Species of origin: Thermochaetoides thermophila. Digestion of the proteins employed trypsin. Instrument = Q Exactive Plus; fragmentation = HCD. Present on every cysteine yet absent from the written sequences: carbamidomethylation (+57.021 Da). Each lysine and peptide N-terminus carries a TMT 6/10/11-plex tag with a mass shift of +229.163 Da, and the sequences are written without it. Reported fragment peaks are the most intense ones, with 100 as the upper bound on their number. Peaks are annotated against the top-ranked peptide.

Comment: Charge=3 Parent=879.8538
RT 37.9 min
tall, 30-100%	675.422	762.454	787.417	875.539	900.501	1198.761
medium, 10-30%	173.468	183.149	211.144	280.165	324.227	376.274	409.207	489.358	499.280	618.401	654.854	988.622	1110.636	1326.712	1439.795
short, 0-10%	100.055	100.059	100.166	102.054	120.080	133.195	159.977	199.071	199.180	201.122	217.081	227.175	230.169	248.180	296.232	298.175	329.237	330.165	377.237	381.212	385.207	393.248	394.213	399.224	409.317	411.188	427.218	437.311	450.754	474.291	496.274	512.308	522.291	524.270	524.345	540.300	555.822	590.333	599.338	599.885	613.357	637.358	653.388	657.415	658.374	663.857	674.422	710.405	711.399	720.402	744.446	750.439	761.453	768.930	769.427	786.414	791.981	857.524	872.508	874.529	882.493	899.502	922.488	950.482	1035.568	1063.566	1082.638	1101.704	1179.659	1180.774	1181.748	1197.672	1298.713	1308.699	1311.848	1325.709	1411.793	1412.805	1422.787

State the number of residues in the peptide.
20 residues long.

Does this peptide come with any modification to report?
None to report.

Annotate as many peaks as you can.
376.274 y1+; 489.358 y2+; 618.401 y3+; 675.422 y4+; 762.454 y5+; 875.539 y6+; 988.622 y7+; 1101.704 y8+; 1198.761 y9+; 599.885 y9++; 1311.848 y10+; 1082.638 y18++; 377.237 b1+; 474.291 b2+; 658.374 b4+; 787.417 b5+; 900.501 b6+; 1110.636 b8+; 1197.672 b9+; 1326.712 b10+; 1439.795 b11+; 657.415 y4-H2O+; 744.446 y5-H2O+; 857.524 y6-H2O+; 882.493 b6-H2O+; 1179.659 b9-H2O+; 1308.699 b10-H2O+; 872.508 a6+; 1298.713 a10+; 1411.793 a11+; 183.149 internal-LP-CO; 199.071 internal-SE-H2O; 199.180 internal-LL-CO; 201.122 internal-LS; 211.144 internal-LP; 217.081 internal-SE; 227.175 internal-LL; 280.165 internal-PLS-H2O; 298.175 internal-PLS; 324.227 internal-LPL; 330.165 internal-SEL; 411.188 internal-PPSE; 427.218 internal-PSEL; 437.311 internal-LPLL; 524.270 internal-PPSEL; 524.345 internal-PLLLS; 540.300 internal-PLSEL; 637.358 internal-PSELPL; 102.054 immonium E; 120.080 immonium F; 230.169 cleaved tag; 1412.805 a11+ iso1

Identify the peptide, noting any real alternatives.
FPPSELPLSELPLLLSGELK
Reliability: firm

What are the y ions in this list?
y1, y2, y3, y4, y5, y6, y7, y8, y9, y10 and y18.

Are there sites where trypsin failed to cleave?
It has none.

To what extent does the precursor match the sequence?
By calculation the m/z is 879.8555, which means an error of -1.9 ppm.

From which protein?
DUF2433 domain-containing protein (CTHT_0043510, G0S8V0, Chaetomium thermophilum), residues 222 to 241.